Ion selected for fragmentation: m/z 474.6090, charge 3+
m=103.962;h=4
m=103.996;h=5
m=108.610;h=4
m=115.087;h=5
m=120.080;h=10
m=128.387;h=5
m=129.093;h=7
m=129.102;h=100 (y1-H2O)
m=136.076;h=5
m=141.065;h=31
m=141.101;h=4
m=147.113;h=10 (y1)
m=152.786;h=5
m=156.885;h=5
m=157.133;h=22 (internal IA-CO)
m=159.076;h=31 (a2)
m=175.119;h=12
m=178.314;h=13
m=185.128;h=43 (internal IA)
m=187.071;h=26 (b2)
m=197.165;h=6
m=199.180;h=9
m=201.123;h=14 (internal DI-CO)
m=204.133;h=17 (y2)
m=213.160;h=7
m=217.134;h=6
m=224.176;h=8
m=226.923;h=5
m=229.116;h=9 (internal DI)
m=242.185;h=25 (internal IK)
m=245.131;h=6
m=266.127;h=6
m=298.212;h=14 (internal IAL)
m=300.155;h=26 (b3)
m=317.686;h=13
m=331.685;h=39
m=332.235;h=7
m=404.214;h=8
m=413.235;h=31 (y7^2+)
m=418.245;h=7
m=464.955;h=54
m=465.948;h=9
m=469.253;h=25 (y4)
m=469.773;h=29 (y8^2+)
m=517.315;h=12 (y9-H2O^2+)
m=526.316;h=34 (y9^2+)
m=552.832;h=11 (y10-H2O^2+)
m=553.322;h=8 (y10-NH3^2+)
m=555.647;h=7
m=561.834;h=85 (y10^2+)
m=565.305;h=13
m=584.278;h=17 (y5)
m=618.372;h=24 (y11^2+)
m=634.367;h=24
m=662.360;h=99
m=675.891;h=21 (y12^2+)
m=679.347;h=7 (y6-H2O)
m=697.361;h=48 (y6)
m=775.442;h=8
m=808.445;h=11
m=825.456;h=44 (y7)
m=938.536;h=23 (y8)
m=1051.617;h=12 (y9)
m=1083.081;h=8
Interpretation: ADIALIKIDHQGK - very high
Mods: none; Elemental formula: C63H108N18O19; Theoretical neutral mass: 1420.8038 Da; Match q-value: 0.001; Residues the ladder does not order: H10-Q11

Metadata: Sample species: Homo sapiens. The proteins were cleaved with trypsin. Instrument: Orbitrap Fusion Lumos.